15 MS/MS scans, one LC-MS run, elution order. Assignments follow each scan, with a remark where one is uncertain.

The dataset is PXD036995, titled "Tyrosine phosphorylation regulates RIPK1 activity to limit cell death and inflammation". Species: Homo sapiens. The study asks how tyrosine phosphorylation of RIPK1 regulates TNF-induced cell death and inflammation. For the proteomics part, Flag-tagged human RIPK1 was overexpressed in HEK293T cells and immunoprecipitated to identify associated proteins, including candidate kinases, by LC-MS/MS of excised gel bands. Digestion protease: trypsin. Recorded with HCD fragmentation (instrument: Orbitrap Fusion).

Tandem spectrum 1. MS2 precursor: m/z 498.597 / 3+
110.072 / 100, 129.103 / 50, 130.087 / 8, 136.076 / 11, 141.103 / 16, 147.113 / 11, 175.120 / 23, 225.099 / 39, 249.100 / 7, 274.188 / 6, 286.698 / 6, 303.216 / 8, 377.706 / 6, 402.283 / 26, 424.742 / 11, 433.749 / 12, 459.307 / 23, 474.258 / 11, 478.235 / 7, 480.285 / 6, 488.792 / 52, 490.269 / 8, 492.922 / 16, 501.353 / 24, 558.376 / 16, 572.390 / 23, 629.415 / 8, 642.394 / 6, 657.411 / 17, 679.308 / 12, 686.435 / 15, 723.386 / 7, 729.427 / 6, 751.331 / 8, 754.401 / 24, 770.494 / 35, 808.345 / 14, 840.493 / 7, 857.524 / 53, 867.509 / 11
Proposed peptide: KE[Carbamidomethyl]YSNENAVVKR [0.55] or K[Carbamidomethyl]EYSNENAVVKR [0.05]
Assigned peaks for the first candidate:
| m/z | ion |
|---|---|
| 136.076 | Y immonium |
| 175.120 | y1+ |
| 286.698 | y5++ |
| 303.216 | y2+ |
| 402.283 | y3+ |
| 478.235 | b3+ |
| 492.922 | parent-NH3+++ |
| 501.353 | y4+ |
| 572.390 | y5+ |
| 679.308 | b5+ |
| 686.435 | y6+ |
| 808.345 | b6+ |

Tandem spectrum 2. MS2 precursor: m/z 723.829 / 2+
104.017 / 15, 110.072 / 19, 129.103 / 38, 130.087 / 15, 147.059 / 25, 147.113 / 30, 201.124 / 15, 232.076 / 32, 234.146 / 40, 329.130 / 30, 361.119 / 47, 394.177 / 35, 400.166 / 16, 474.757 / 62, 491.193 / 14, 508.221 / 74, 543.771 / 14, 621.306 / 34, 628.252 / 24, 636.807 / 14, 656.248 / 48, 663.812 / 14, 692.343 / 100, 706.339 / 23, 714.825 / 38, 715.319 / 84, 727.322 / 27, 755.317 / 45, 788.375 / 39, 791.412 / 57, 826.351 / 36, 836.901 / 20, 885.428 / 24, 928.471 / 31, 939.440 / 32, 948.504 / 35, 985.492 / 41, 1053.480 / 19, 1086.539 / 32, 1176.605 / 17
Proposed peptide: C[Propionamide]GETGHVAINC[Carbamidomethyl]SK [0.90]
Assigned peaks:
| m/z | ion |
|---|---|
| 110.072 | H immonium |
| 129.103 | y1-H2O+ |
| 130.087 | y1-NH3+ |
| 147.059 | a1+ |
| 147.113 | y1+ |
| 232.076 | b2+ |
| 234.146 | y2+ |
| 361.119 | b3+ |
| 394.177 | y3+ |
| 491.193 | y4-NH3+ |
| 508.221 | y4+ |
| 543.771 | y10++ |
| 621.306 | y5+ |
| 628.252 | a6+ |
| 636.807 | y12++ |
| 656.248 | b6+ |
| 692.343 | y6+ |
| 714.825 | parent-H2O++ |
| 715.319 | parent-NH3++ |
| 727.322 | a7+ |
| 755.317 | b7+ |
| 791.412 | y7+ |
| 826.351 | b8+ |
| 928.471 | y8+ |
| 939.440 | b9+ |
| 985.492 | y9+ |
| 1053.480 | b10+ |
| 1086.539 | y10+ |

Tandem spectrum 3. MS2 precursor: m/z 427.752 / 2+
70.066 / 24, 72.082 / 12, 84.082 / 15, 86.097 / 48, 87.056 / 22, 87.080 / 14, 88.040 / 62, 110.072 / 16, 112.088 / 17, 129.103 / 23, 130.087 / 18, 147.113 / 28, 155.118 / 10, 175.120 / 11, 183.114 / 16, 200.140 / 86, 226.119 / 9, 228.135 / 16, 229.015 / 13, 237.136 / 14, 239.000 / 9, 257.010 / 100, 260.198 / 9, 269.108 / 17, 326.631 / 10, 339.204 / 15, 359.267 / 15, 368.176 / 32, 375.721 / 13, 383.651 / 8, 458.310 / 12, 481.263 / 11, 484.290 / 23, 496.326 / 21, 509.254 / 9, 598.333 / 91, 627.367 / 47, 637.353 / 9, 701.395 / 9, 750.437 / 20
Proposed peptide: NLMHVLK [0.99]
Assigned peaks:
| m/z | ion |
|---|---|
| 72.082 | V immonium |
| 84.082 | K-NH3 immonium |
| 86.097 | L/I immonium |
| 87.056 | a1+ |
| 110.072 | H immonium |
| 129.103 | y1-H2O+ |
| 130.087 | y1-NH3+ |
| 147.113 | y1+ |
| 200.140 | a2+ |
| 228.135 | b2+ |
| 260.198 | y2+ |
| 359.267 | y3+ |
| 368.176 | internal-MHV |
| 481.263 | internal-LMHV |
| 496.326 | y4+ |
| 627.367 | y5+ |

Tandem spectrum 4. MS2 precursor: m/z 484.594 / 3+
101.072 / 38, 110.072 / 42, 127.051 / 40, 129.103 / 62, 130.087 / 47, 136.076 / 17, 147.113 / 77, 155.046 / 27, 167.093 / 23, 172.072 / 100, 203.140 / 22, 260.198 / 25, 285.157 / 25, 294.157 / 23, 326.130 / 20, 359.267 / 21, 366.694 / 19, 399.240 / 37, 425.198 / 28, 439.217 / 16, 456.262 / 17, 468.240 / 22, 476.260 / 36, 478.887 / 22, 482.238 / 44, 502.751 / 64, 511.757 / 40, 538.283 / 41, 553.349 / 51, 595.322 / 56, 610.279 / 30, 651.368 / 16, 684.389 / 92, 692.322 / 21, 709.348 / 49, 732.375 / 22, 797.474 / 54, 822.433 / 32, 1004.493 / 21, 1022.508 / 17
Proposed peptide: TKLSPSFGGM[Oxidation]VPSK [0.20] or AWLETSEGFAVIK as its M+1 isotope [0.20]
Assigned peaks for the first candidate:
| m/z | ion |
|---|---|
| 129.103 | y1-H2O+ |
| 130.087 | y1-NH3+ |
| 147.113 | y1+ |
| 502.751 | b10-H2O++ |
| 511.757 | b10++ |
| 1004.493 | b10-H2O+ |
| 1022.508 | b10+ |

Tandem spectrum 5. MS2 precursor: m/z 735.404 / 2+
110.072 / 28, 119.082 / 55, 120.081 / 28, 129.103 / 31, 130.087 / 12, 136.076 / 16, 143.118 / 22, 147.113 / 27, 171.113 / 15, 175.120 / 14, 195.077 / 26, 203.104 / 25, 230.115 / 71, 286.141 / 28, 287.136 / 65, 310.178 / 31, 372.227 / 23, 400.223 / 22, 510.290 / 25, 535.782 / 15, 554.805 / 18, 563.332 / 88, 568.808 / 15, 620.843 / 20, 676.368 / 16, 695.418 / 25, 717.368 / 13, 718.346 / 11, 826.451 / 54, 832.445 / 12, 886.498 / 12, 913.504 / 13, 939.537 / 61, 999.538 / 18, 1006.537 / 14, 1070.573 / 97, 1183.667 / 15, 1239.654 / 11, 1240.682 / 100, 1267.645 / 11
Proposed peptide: TQGLMIMK[Carbamidomethyl]TVYK [0.75]
Assigned peaks:
| m/z | ion |
|---|---|
| 129.103 | y1-H2O+ |
| 130.087 | y1-NH3+ |
| 136.076 | Y immonium |
| 143.118 | internal-GL-CO |
| 147.113 | y1+ |
| 171.113 | internal-GL |
| 230.115 | b2+ |
| 287.136 | b3+ |
| 310.178 | y2+ |
| 372.227 | a4+ |
| 400.223 | b4+ |
| 510.290 | y4+ |
| 620.843 | y10++ |
| 676.368 | y11-NH3++ |
| 695.418 | y5+ |
| 826.451 | y6+ |
| 939.537 | y7+ |
| 1070.573 | y8+ |
| 1183.667 | y9+ |
| 1240.682 | y10+ |

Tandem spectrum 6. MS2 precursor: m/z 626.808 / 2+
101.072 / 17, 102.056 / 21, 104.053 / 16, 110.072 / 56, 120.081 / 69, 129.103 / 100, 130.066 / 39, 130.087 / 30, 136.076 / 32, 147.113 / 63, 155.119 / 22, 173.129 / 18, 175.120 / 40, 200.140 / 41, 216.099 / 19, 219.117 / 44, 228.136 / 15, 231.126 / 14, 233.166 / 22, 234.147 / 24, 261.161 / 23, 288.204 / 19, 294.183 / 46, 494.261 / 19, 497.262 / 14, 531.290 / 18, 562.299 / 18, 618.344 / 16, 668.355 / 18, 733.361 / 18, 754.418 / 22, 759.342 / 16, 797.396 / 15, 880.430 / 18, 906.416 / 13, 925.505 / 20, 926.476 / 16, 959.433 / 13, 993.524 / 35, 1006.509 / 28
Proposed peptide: M[Oxidation]VN[Deamidated]HFIAEFK [0.95]
Assigned peaks:
| m/z | ion |
|---|---|
| 102.056 | E immonium |
| 104.053 | M immonium |
| 110.072 | H immonium |
| 120.081 | F immonium |
| 129.103 | y1-H2O+ |
| 130.087 | y1-NH3+ |
| 147.113 | y1+ |
| 219.117 | a2+ |
| 294.183 | y2+ |
| 494.261 | y4+ |
| 754.418 | y6+ |
| 959.433 | b8+ |
| 1006.509 | y8+ |

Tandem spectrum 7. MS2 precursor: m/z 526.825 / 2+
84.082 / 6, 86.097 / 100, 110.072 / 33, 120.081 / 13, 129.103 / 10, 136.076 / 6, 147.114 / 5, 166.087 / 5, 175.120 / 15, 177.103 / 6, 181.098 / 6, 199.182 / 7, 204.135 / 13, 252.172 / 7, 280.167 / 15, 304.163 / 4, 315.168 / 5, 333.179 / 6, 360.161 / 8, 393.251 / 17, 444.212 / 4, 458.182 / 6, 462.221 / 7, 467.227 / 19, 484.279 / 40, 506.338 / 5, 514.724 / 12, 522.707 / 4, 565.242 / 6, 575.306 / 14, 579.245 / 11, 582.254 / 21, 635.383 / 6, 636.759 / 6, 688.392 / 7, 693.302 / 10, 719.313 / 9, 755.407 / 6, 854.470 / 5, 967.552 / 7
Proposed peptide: unknown

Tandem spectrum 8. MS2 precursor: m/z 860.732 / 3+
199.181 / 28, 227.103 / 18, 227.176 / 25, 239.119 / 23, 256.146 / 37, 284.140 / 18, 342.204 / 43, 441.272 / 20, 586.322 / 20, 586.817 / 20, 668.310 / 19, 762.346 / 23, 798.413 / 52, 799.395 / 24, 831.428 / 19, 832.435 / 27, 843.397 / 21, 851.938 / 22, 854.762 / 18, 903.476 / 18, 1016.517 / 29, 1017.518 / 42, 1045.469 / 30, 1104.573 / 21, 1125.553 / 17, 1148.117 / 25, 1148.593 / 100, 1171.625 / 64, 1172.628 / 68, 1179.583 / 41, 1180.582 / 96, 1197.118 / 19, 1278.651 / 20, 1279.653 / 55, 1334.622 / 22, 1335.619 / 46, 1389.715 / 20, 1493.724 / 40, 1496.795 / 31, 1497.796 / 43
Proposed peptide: unknown

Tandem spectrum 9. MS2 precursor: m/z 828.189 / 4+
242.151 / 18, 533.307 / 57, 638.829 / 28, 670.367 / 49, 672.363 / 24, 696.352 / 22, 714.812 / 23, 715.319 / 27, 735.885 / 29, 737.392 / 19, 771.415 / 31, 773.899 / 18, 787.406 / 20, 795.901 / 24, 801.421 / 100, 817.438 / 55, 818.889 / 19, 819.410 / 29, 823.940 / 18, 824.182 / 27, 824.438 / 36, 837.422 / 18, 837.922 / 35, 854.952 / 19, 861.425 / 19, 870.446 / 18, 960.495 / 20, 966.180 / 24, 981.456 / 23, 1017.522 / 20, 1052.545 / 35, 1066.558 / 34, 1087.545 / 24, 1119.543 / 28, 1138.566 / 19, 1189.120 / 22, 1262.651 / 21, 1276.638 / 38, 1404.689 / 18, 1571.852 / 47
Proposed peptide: LN[Deamidated]SVQSSERPLFLVHPIEGSTTVFHSLASR [0.50] or LNSVQ[Deamidated]SSERPLFLVHPIEGSTTVFHSLASR [0.05]
Assigned peaks for the first candidate:
| m/z | ion |
|---|---|
| 533.307 | y5+ |
| 670.367 | y6+ |
| 696.352 | y13++ |
| 801.421 | y15++ |
| 817.438 | y7+ |
| 823.940 | parent-NH3++++ |
| 854.952 | b15++ |
| 1189.120 | b22-NH3++ |
| 1262.651 | y12+ |
| 1571.852 | b14+ |

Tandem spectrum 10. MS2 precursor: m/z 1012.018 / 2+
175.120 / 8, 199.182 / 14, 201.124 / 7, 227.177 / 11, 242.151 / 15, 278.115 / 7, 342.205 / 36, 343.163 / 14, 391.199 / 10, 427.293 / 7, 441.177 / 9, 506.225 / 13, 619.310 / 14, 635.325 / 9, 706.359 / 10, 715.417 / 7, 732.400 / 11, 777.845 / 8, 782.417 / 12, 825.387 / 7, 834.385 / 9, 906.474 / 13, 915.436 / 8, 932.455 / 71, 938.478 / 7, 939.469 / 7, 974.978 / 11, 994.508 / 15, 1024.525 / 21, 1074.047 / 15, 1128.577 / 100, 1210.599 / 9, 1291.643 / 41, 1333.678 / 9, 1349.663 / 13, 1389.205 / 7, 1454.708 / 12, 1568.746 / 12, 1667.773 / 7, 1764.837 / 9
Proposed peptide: IIDINYYPVPEAC[Propionamide]LSNK [0.70]
Assigned peaks:
| m/z | ion |
|---|---|
| 199.182 | a2+ |
| 201.124 | internal-LS |
| 227.177 | b2+ |
| 278.115 | internal-NY |
| 342.205 | b3+ |
| 343.163 | internal-DIN |
| 391.199 | internal-INY |
| 441.177 | internal-NYY |
| 506.225 | internal-DINY |
| 635.325 | y5+ |
| 706.359 | y6+ |
| 732.400 | b6+ |
| 915.436 | y8-NH3+ |
| 932.455 | y8+ |
| 1128.577 | y10+ |
| 1291.643 | y11+ |
| 1454.708 | y12+ |
| 1568.746 | y13+ |

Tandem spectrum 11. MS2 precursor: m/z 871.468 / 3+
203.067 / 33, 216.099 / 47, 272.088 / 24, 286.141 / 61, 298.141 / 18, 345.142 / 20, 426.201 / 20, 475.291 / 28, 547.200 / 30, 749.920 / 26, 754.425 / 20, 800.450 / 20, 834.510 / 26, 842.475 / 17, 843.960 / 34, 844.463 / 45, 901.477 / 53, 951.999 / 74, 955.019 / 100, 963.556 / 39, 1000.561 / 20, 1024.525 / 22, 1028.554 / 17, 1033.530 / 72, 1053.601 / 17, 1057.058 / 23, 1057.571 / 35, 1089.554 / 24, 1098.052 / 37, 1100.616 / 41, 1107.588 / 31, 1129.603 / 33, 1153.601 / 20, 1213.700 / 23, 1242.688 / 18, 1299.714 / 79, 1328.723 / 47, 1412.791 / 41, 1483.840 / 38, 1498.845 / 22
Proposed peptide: GVEITGFPEAQALGLEVFH[Carbamidomethyl]AGTALK [0.60] or GVEITGFPEAQALGLEVFHAGTALK[Carbamidomethyl] [0.05]
Assigned peaks for the first candidate:
| m/z | ion |
|---|---|
| 286.141 | b3+ |
| 298.141 | internal-PEA |
| 426.201 | internal-PEAQ |
| 754.425 | y7+ |
| 955.019 | y18++ |
| 1000.561 | y9+ |
| 1028.554 | y19++ |
| 1057.058 | y20++ |
| 1107.588 | y21++ |
| 1129.603 | y10+ |
| 1242.688 | y11+ |
| 1299.714 | y12+ |
| 1412.791 | y13+ |
| 1483.840 | y14+ |

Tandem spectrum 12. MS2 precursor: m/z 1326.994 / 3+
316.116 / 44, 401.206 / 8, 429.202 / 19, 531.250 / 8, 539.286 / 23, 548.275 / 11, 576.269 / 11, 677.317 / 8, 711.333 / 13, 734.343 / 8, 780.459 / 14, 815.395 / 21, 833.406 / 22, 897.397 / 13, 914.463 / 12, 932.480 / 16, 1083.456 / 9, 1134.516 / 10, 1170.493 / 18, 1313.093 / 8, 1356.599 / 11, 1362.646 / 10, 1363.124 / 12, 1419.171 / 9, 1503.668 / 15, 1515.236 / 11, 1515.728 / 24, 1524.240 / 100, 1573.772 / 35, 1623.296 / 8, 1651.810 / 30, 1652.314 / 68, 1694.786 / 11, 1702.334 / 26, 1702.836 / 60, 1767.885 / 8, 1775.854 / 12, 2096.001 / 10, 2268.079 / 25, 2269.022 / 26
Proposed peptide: GEELFTGVVPILVELDGDVNGHK[Carbamidomethyl]FSVSGEGEGDATYGK [0.35] or GEELFTGVVPILVELDGDVNGH[Carbamidomethyl]KFSVSGEGEGDATYGK [0.30]
Assigned peaks for the first candidate:
| m/z | ion |
|---|---|
| 316.116 | b3+ |
| 401.206 | a4+ |
| 429.202 | b4+ |
| 539.286 | y5+ |
| 548.275 | a5+ |
| 576.269 | b5+ |
| 677.317 | b6+ |
| 711.333 | y7+ |
| 734.343 | b7+ |
| 815.395 | b8-H2O+ |
| 833.406 | b8+ |
| 897.397 | y9+ |
| 914.463 | b9-H2O+ |
| 932.480 | b9+ |
| 1083.456 | y11+ |
| 1134.516 | y22++ |
| 1170.493 | y12+ |
| 1313.093 | y25++ |
| 1356.599 | y14+ |
| 1362.646 | y26++ |
| 1419.171 | y27++ |
| 1503.668 | y15+ |
| 1515.236 | y29-H2O++ |
| 1515.728 | y29-NH3++ |
| 1524.240 | y29++ |
| 1573.772 | y30++ |
| 1623.296 | y31++ |
| 1651.810 | y32++ |
| 1652.314 | y32++ isotope |
| 1702.334 | y33++ |
| 1702.836 | y33++ isotope |
| 1775.854 | y34++ |
| 2096.001 | y20+ |

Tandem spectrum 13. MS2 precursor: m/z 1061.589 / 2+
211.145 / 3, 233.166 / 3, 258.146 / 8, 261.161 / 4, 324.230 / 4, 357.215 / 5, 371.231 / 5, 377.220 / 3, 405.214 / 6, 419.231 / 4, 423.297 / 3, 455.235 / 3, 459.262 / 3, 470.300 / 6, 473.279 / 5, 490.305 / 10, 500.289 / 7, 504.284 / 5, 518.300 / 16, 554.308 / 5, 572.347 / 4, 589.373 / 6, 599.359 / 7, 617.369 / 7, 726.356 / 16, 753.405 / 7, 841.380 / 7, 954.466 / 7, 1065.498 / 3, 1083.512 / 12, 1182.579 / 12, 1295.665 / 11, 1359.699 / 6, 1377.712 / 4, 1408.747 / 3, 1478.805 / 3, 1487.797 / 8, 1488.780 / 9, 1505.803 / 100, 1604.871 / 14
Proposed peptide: LFTGVVPILVELDGDVNGHK [0.99]
Assigned peaks:
| m/z | ion |
|---|---|
| 211.145 | internal-PI |
| 233.166 | a2+ |
| 258.146 | internal-TGV |
| 261.161 | b2+ |
| 324.230 | internal-PIL |
| 357.215 | internal-TGVV |
| 405.214 | internal-FTGV |
| 419.231 | b4+ |
| 423.297 | internal-VPIL |
| 455.235 | y4+ |
| 490.305 | a5+ |
| 500.289 | b5-H2O+ |
| 518.300 | b5+ |
| 554.308 | y5+ |
| 589.373 | a6+ |
| 599.359 | b6-H2O+ |
| 617.369 | b6+ |
| 726.356 | y7+ |
| 753.405 | y14++ |
| 841.380 | y8+ |
| 954.466 | y9+ |
| 1065.498 | y10-H2O+ |
| 1083.512 | y10+ |
| 1182.579 | y11+ |
| 1295.665 | y12+ |
| 1408.747 | y13+ |
| 1487.797 | y14-H2O+ |
| 1488.780 | y14-NH3+ |
| 1505.803 | y14+ |
| 1604.871 | y15+ |

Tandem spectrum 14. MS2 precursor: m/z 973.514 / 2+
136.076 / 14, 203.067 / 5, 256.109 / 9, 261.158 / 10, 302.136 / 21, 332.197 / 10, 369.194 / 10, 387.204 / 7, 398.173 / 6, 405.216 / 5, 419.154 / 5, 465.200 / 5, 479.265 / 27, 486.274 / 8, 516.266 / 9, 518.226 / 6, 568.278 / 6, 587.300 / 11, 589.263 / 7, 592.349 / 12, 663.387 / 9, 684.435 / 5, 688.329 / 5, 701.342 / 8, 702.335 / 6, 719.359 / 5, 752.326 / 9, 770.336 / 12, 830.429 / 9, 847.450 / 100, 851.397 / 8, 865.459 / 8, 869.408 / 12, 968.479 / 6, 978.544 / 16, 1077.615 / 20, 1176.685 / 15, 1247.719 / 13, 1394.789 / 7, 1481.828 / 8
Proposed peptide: SDVYSFAVVLW[Oxidation]AIFANK [0.90]
Assigned peaks:
| m/z | ion |
|---|---|
| 136.076 | Y immonium |
| 203.067 | b2+ |
| 261.158 | y2+ |
| 302.136 | b3+ |
| 332.197 | y3+ |
| 387.204 | internal-LW[Oxidation]A |
| 398.173 | internal-YSF |
| 405.216 | internal-SFAV |
| 465.200 | b4+ |
| 479.265 | y4+ |
| 486.274 | internal-VLW[Oxidation]A |
| 592.349 | y5+ |
| 663.387 | y6+ |
| 752.326 | b7-H2O+ |
| 770.336 | b7+ |
| 851.397 | b8-H2O+ |
| 865.459 | y7+ |
| 869.408 | b8+ |
| 968.479 | b9+ |
| 978.544 | y8+ |
| 1077.615 | y9+ |
| 1176.685 | y10+ |
| 1247.719 | y11+ |
| 1394.789 | y12+ |
| 1481.828 | y13+ |

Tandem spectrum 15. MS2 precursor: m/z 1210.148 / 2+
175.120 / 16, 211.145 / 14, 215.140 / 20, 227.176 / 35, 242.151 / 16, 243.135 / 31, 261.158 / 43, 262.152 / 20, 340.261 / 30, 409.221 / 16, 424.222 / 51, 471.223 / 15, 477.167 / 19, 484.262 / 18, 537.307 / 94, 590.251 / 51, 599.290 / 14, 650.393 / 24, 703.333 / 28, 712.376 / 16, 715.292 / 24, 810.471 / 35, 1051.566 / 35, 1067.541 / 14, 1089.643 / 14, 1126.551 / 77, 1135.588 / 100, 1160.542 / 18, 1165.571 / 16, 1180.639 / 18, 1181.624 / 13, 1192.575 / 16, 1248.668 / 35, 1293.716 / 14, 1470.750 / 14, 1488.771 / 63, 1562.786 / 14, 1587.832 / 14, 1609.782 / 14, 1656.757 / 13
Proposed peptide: ILLLQNDPC[Carbamidomethyl]LLPEVC[Trioxidation]LLYNK [0.85]
Assigned peaks:
| m/z | ion |
|---|---|
| 227.176 | b2+ |
| 261.158 | y2+ |
| 340.261 | b3+ |
| 424.222 | y3+ |
| 471.223 | internal-LQND |
| 477.167 | internal-PEVC[Trioxidation] |
| 484.262 | internal-PC[Carbamidomethyl]LL |
| 537.307 | y4+ |
| 590.251 | internal-PEVC[Trioxidation]L |
| 650.393 | y5+ |
| 703.333 | internal-PEVC[Trioxidation]LL |
| 810.471 | b7+ |
| 1067.541 | b9+ |
| 1126.551 | y9+ |
| 1180.639 | b10+ |
| 1293.716 | b11+ |
| 1609.782 | y13+ |